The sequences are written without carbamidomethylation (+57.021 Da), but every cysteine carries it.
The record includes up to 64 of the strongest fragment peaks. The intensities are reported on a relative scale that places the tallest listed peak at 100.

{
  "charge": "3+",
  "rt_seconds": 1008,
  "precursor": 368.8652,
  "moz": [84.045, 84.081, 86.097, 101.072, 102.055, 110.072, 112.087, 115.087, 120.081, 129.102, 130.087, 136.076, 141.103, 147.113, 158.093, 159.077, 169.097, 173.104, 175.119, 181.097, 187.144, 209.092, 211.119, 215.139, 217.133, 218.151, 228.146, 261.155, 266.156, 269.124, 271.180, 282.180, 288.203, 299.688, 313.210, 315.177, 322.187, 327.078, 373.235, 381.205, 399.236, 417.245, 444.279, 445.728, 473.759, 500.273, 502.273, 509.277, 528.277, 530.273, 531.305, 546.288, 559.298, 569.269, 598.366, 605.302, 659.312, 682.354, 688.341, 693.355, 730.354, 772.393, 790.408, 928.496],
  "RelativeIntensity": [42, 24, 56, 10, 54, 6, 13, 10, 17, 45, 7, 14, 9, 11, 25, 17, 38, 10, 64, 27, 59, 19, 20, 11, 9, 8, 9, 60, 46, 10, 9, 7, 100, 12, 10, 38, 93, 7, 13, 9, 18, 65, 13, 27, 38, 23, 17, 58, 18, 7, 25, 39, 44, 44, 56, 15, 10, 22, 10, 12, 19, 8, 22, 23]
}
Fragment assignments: 175.119 (y_1 +R); 288.203 (y_2 +I); 417.245 (y_3 +E); 546.288 (y_4 +E); 693.355 (y_5 +F); 790.408 (y_6 +P); 473.759 (y_7 2+ +R); 509.277 (y_8 2+ +A); 159.077 (b_2 +SA); 315.177 (b_3 +R); 158.093 (b_3 2+); 559.298 (b_5 +PF); 688.341 (b_6 +E); 271.180 (y_2-NH3); 399.236 (y_3-H2O); 528.277 (y_4-H2O); 772.393 (y_6-H2O); 928.496 (y_7-H2O); 500.273 (y_8-H2O 2+); 531.305 (a_5); 228.146 (AR internal); 530.273 (RPFE internal); 84.045 (imm E-H2O); 86.097 (imm L/I); 102.055 (imm E); 112.087 (imm R-NH3); 120.081 (imm F)
Proposed peptides:
* SARPFEEIR - confident, 99%
Elemental formula: C48H77N15O15
Theoretical neutral mass: 1103.5724 Da
Share of listed intensity explained: 51%
Bonds covered: 8 of 8
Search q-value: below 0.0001
Source protein: Zn(2)-C6 fungal-type domain-containing protein (SMACR_02586, A0A8S8ZVP9)
Position in protein: 87-95
Observed mass: 1103.574 Da

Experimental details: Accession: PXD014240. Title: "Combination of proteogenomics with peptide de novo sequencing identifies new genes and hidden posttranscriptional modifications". Sample: Sordaria macrospora. Sample conditions: strain: R19027 (wild type); genotype: wild type; genome: PRJNA391581; material: mycelium; time: 7 days; medium: BMM liquid medium; method: trypsin digestion, pH 8. The digest was prepared with trypsin.